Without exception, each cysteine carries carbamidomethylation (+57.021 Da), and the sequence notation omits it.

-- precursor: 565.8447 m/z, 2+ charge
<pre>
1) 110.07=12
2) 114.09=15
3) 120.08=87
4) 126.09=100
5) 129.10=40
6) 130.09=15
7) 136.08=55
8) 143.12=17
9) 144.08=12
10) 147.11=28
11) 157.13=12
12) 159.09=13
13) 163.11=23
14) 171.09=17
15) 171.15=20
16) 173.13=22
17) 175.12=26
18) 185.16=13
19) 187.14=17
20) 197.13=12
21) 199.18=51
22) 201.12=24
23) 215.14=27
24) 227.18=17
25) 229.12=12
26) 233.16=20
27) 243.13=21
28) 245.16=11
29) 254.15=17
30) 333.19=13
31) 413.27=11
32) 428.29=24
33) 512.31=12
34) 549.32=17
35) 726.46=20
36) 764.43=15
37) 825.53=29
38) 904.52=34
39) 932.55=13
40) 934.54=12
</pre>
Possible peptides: {"ILDTLFPIAK": "strong, 90%"}
Modified residues: none | Molecular formula: C55H91N11O14 | Share of listed intensity explained: 33% | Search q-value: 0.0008 | Observed mass: 1129.675 Da
Ion assignments: [(120.08, "imm F"), (129.10, "y1-H2O"), (130.09, "y1-NH3"), (147.11, "y1"), (199.18, "a2"), (201.12, "y2-NH3"), (227.18, "b2"), (428.29, "y4"), (904.52, "y8")]

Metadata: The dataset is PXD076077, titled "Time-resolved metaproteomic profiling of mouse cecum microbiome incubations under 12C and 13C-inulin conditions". Peptides were produced with trypsin as the protease. Instrument: Orbitrap Fusion (fragmentation by HCD).